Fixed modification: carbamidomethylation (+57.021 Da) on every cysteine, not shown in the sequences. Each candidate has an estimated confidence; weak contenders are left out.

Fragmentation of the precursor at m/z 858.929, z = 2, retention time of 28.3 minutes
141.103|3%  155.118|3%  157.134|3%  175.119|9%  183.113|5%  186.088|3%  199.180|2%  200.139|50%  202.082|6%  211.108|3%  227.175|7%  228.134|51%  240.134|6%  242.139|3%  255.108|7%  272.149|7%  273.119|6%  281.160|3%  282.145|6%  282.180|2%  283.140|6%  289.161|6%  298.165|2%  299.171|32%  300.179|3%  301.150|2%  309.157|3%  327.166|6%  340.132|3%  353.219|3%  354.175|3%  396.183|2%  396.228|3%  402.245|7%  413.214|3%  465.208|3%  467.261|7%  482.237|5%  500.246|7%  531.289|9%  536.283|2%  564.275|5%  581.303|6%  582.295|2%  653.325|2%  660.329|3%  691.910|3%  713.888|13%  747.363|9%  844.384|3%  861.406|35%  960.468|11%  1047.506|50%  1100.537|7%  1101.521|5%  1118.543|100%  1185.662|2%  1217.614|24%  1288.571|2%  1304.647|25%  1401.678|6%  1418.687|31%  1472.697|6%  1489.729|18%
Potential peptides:
1. NLANSVASVNSEEINR [0.99]
Elemental formula: C69H117N23O28
Explained intensity: 83%
Bond coverage: 14 of 15
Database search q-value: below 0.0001
Organism: Myxococcus xanthus
Peak identities:
mz,ion
175.12,y(1)
289.16,y(2)
402.25,y(3)
531.29,y(4)
660.33,y(5)
747.36,y(6)
861.41,y(7)
960.47,y(8)
1047.51,y(9)
1118.54,y(10)
1217.61,y(11)
1304.65,y(12)
1418.69,y(13)
1489.73,y(14)
228.13,b(2)
299.17,b(3)
413.21,b(4)
500.25,b(5)
844.38,y(7)-NH3
1100.54,y(10)-H2O
1101.52,y(10)-NH3
1472.70,y(14)-NH3
211.11,b(2)-NH3
281.16,b(3)-H2O
282.15,b(3)-NH3
482.24,b(5)-H2O
581.30,b(6)-H2O
653.33,b(7)-NH3
200.14,a(2)
186.09,AN internal
202.08,NS internal
255.11,ANS-H2O internal
273.12,ANS internal
283.14,NSV-H2O internal
301.15,NSV internal

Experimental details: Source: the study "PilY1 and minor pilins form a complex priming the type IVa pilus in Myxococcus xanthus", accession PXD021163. The biological material was derived from Myxococcus xanthus DK 1622. Recorded for this sample: strain: DK1622 derivative. Digestion protease: trypsin. The spectra were recorded on Q Exactive.